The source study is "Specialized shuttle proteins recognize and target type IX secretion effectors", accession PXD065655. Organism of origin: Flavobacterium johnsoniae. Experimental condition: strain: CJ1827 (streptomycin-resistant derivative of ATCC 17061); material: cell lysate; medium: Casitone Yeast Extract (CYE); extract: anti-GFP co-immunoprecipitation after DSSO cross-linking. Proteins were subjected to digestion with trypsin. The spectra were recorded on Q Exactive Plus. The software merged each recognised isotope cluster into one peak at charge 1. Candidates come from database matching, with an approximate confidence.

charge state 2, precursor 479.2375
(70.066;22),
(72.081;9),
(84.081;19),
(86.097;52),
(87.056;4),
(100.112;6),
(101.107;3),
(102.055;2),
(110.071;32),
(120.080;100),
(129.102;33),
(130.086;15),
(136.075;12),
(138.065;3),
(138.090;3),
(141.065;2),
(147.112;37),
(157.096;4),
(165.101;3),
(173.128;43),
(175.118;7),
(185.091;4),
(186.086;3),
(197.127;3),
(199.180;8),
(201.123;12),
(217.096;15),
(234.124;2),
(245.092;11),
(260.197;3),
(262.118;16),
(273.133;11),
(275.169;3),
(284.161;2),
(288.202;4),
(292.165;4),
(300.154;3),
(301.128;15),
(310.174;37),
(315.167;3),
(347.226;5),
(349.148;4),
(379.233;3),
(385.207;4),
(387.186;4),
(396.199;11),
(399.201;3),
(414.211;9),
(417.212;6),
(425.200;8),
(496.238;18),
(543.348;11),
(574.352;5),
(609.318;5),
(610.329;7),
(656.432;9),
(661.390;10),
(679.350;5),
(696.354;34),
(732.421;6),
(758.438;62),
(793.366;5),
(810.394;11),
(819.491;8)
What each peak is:
* 147.112 = y1
* 310.174 = y2
* 425.200 = y3
* 496.238 = y4
* 609.318 = y5
* 696.354 = y6
* 810.394 = y7
* 262.118 = b2
* 349.148 = b3
* 129.102 = y1-H2O
* 130.086 = y1-NH3
* 292.165 = y2-H2O
* 793.366 = y7-NH3
* 245.092 = b2-NH3
* 234.124 = a2
* 173.128 = int SI-CO
* 201.123 = int SI
* 300.154 = int IAD
* 315.167 = int NSI
* 387.186 = int SIAD
* 84.081 = K-NH3 immonium
* 86.097 = L/I immonium
* 87.056 = N immonium
* 101.107 = K immonium
* 120.080 = F immonium
* 136.075 = Y immonium
Rank 1: FNSIADYK
Posterior probability: 0.99
PTMs: none
Calculated mass: 956.4603 Da
Matched intensity: 60%
Backbone bonds with an ion: 7 of 7
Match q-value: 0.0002
Protein match: Alkaline phosphatase (SAMN05444388_104403, A0A1M5N3B6)
Position in protein: 341-348
Taxon: Flavobacterium johnsoniae
Measured neutral mass: 956.460 Da
Stretches of unproven order: none